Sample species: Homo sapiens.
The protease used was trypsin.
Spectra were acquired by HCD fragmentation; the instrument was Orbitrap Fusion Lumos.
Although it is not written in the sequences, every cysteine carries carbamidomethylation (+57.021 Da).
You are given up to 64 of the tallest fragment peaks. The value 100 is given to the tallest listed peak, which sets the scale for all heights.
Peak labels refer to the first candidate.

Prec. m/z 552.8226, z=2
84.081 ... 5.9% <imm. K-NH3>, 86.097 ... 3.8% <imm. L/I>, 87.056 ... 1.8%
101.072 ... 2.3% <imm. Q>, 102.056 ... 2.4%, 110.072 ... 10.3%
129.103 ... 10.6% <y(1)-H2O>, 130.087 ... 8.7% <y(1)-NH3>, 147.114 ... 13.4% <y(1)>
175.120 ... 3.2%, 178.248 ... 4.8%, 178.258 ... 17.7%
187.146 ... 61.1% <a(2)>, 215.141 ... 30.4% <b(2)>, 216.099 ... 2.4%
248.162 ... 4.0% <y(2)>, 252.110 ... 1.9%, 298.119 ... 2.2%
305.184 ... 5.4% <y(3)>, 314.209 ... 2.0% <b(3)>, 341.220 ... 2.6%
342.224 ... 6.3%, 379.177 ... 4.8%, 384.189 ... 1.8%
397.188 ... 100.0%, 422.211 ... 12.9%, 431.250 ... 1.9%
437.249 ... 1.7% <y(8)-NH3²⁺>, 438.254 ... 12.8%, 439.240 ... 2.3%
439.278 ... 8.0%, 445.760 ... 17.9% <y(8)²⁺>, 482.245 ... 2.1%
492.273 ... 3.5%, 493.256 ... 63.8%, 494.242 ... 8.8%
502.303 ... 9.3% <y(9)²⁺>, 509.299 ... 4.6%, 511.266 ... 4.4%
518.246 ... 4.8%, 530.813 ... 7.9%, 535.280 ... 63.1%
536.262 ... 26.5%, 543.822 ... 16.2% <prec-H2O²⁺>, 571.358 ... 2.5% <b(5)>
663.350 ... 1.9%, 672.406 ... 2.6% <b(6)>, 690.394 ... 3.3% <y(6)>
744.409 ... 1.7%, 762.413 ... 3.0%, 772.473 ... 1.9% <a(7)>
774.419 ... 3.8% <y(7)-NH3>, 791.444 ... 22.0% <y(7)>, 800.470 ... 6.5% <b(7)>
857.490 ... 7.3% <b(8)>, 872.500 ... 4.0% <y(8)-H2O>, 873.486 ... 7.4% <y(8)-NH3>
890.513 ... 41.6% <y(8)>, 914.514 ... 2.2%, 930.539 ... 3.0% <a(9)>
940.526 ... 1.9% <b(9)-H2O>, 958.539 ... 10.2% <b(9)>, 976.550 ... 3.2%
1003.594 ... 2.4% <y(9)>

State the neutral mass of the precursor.
1103.631 Da; that is (m/z − 1.00728) times 2.

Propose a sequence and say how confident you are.
TLVTRTQGTK
Probability correct: 99%

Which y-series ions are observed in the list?
y1, y2, y3, y6, y7, y8 and y9.

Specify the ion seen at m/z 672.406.
m/z 672.406 is labelled b(6), which refers to the first 6 residues (TLVTRT), charge 1+.

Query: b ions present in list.
b2, b3, b5, b6, b7, b8 and b9.

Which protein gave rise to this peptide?
Small ribosomal subunit protein eS1 (RPS3A, P61247), residues 47 to 56.